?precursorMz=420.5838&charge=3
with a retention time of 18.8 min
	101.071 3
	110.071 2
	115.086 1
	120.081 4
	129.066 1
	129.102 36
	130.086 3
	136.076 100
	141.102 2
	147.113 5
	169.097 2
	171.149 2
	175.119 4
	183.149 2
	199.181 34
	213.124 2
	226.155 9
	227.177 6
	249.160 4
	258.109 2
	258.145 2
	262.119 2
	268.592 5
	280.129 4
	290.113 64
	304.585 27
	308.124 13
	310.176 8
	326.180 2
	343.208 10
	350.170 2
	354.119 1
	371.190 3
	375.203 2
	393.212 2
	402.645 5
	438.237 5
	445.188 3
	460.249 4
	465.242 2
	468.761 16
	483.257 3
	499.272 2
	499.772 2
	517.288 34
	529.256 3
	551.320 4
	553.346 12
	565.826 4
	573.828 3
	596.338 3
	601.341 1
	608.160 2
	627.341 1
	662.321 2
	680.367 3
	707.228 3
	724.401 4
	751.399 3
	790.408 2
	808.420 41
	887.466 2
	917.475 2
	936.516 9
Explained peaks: 147.113 y1 | 310.176 y2 | 438.237 y3 | 551.320 y4 | 680.367 y5 | 751.399 y6 | 808.420 y7 | 936.516 y8 | 468.761 y8++ | 517.288 y9++ | 573.828 y10++ | 227.177 b2 | 129.102 y1-H2O | 130.086 y1-NH3 | 790.408 y7-H2O | 460.249 y8-NH3++ | 199.181 a2 | 129.066 internal GA | 226.155 internal PK | 258.109 internal GAE | 371.190 internal EIQ | 483.257 internal PKGAE | 596.338 internal PKGAEI | 101.071 imm(Q) | 136.076 imm(Y)
Possible sequences:
* LLPKGAEIQYK [99%]
Molecular formula: C59H98N14O16 | Calculated monoisotopic mass: 1258.7285 Da | Mass error: +0.8 ppm | Intensity explained: 62% | Backbone bonds with an ion: 10 of 10 | Taxon: Akkermansia muciniphila

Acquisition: The sample was taken from Akkermansia muciniphila ATCC BAA-835. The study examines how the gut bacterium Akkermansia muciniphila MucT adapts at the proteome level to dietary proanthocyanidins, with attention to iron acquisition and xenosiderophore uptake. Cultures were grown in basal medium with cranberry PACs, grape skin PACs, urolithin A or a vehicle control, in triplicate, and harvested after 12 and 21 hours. Peptides were generated by digestion with trypsin. MS instrument: Orbitrap Exploris 480 | fragmentation: HCD.